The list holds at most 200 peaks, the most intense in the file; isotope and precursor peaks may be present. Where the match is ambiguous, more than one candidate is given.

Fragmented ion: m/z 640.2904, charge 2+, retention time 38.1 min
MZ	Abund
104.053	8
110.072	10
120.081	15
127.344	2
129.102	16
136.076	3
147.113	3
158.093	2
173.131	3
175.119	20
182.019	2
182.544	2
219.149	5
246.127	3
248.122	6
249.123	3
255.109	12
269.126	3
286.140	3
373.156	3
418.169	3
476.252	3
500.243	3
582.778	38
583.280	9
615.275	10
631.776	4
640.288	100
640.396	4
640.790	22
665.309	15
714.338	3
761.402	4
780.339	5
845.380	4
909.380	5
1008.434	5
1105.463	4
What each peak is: y1 +R at 175.119, y5 at 665.309, y6 +D at 780.339, y7 +E at 909.380, y8 +V at 1008.434, y9++ +R at 582.778, b4 at 500.243, b5 +D at 615.275, b6 +V at 714.338, b7 +M at 845.380, b9 +ME at 1105.463, y1-NH3 at 158.093, y3-NH3 at 418.169, b2-NH3 at 255.109, p-NH3++ at 631.776, p++ at 640.288, imm. M at 104.053, y9++ iso1 at 583.280, p++ iso1 at 640.790
Interpretation: DRVEDVMMER
Probability correct: 99%
Competing matches: none
Calculated monoisotopic mass: 1278.5697 Da | Mass error: -2.7 ppm | Explained intensity: 75% | Bond coverage: 8 of 9 | From protein: Laminin subunit beta-1 (LAMB1, P07942) | Residues: 1354-1363 | Observed mass: 1278.566 Da | Order taken from the database: M8-E9

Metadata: The analysed material came from Homo sapiens. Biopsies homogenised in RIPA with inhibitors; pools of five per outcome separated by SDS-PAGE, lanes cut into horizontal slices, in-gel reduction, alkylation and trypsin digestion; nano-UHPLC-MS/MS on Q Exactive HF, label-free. Recorded for this sample: run type: fraction series; material: kidney cortex biopsy, pooled; fraction: gel slice 04. The proteins underwent trypsin digestion. Which instrument? Q Exactive HF.